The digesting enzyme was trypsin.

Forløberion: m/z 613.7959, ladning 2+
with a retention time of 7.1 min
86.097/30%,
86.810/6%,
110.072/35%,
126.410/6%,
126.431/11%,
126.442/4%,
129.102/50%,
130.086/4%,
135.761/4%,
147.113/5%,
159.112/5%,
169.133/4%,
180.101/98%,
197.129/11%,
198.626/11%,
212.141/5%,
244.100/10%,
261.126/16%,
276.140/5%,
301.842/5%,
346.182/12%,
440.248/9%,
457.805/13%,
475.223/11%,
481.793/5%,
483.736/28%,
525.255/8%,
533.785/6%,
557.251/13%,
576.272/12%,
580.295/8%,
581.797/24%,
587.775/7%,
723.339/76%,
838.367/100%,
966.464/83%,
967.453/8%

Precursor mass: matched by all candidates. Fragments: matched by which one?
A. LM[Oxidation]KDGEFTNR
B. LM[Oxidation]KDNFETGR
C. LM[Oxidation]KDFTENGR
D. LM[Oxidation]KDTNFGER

It is C, LM[Oxidation]KDFTENGR. Tally of matched b and y ions: 6 for A, 6 for B, 9 for C and 6 for D.

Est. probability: 99%
Fragment matches:
838.367	y7
966.464	y8
723.339	y6
86.097	immonium L/I
483.736	y8++
581.797	parent-CH4SO++
261.126	b2
557.251	y9++
346.182	y3
576.272	y5
197.129	b2-CH4SO
475.223	y4
440.248	b4-CH4SO
525.255	y9-CH4SO++